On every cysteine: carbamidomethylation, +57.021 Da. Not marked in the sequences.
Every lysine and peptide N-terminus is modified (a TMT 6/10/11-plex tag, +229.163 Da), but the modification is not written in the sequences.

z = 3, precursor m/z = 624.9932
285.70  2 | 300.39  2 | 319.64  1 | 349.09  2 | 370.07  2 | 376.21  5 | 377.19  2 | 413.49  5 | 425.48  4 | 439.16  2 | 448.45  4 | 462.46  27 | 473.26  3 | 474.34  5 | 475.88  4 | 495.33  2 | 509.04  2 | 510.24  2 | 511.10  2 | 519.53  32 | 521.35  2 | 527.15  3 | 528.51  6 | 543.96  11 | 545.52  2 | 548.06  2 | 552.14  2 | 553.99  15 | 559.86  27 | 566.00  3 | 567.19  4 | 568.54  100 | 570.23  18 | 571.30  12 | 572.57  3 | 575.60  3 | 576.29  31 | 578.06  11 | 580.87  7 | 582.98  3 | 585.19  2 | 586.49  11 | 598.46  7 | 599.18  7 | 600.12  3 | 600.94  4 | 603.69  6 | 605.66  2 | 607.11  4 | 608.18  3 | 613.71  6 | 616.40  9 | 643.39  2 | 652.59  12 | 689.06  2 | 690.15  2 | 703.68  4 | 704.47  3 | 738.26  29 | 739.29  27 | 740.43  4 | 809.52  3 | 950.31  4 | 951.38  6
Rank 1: SGRS[+79.9663]PEPDPAPPK
Estimated probability: 75%
Also possible: S[+79.9663]GRSPEPDPAPPK, 20%
The doubt is over which residue is modified.
Protein: Centrosomal protein of 170 kDa protein B (Cep170b, Q80U49)
Position in protein: 840-852
Organism: Mus musculus
Neutral mass: 1871.958 Da
Assignments (first sequence): 376.21 = y1+ | 462.46 = b6++ | 473.26 = y2+ | 475.88 = y7++ | 519.53 = y12+++ or b8-H3PO4++ | 568.54 = b8++ | 570.23 = y3+ | 599.18 = b4-H3PO4+ | 600.12 = b4-H3PO4+ isotope | 652.59 = b10++ | 738.26 = y5+ | 950.31 = y7+

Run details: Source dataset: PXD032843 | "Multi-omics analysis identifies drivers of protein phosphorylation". This sample is of Mus musculus origin. The sample: strain: Collaborative Cross strains (mixed in multiplex); material: liver; treatment: fasted 6 hours; extract: Fe-NTA phosphopeptide enrichment; multiplexed samples: male and female mice of 58 Collaborative Cross strains plus pooled reference. Proteolytic enzyme: trypsin. Acquired with CID fragmentation. Low-resolution MS/MS; allow 0.5 m/z on fragment masses.